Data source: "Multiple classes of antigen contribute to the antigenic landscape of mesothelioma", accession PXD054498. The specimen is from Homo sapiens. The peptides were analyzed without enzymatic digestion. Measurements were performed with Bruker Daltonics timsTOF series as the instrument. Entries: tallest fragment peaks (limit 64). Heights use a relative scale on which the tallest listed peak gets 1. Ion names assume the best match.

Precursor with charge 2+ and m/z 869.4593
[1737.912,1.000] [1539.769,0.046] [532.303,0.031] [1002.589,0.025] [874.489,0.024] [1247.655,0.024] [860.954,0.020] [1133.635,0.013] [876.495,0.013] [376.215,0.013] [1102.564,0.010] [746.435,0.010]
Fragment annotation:
376.215 y3 +TQK
532.303 y5 +GV
746.435 y7 +TL
874.489 y8 +Q
1002.589 y9 +K
1133.635 y10 +M
1247.655 y11 +N
1539.769 y13 +YE
1737.912 precursor
Rank 1: VVYENMKQTLGVTQK - very strong, 99%
Elemental formula: C76H128N20O24S
Share of listed intensity explained: 96%
From protein: Mitochondrial adenyl nucleotide antiporter SLC25A24 (SLC25A24, Q6NUK1)
Protein positions: 463-477
Taxon: Homo sapiens
Observed mass: 1736.904 Da